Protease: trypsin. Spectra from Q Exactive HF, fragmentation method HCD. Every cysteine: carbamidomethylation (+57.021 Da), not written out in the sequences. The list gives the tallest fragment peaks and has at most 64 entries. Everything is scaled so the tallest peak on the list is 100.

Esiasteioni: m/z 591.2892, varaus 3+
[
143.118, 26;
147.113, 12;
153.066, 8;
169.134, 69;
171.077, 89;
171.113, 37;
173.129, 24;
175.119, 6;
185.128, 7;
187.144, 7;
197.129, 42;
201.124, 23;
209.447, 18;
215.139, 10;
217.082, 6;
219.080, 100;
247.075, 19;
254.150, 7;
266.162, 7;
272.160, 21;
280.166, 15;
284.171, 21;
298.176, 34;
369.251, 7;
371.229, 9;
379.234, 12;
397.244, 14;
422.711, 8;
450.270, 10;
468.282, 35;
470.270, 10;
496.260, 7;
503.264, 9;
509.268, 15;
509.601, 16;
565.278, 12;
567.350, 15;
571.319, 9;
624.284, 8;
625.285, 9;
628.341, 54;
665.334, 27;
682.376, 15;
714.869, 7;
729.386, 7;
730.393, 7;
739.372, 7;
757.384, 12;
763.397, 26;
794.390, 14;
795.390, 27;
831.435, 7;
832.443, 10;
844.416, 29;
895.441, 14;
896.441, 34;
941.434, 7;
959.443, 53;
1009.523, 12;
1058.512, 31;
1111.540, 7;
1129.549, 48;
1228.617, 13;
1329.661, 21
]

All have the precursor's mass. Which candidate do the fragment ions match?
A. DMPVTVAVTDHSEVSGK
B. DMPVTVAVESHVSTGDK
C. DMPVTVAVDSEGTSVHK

Answer: C
Matched b and y ions: 11 for A, 11 for B and 18 for C.

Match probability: 99%
Peak assignments:
219.080 → a2
169.134 → int PV-CO
628.341 → y6
959.443 → y9
1129.549 → y11
197.129 → int PV
171.113 → int VA
468.282 → int PVTVA
298.176 → int PVT
1058.512 → y10
844.416 → y8
665.334 → y13 2+
143.118 → int VA-CO
763.397 → y15 2+
173.129 → int VT-CO
201.124 → int VT
284.171 → y2
272.160 → int TVA
1329.661 → y13
247.075 → b2
509.601 → y15 3+ iso1
280.166 → int PVT-H2O
567.350 → int PVTVAV
509.268 → y15 3+
397.244 → int PVTV
1228.617 → y12
757.384 → y7
565.278 → y11 2+
147.113 → y1
470.270 → y4
371.229 → int VTVA
571.319 → y5
422.711 → y8 2+
1111.540 → y11-H2O
266.162 → y2-H2O
254.150 → int TVA-H2O
714.869 → y14 2+
739.372 → y7-H2O
941.434 → y9-H2O
217.082 → int SE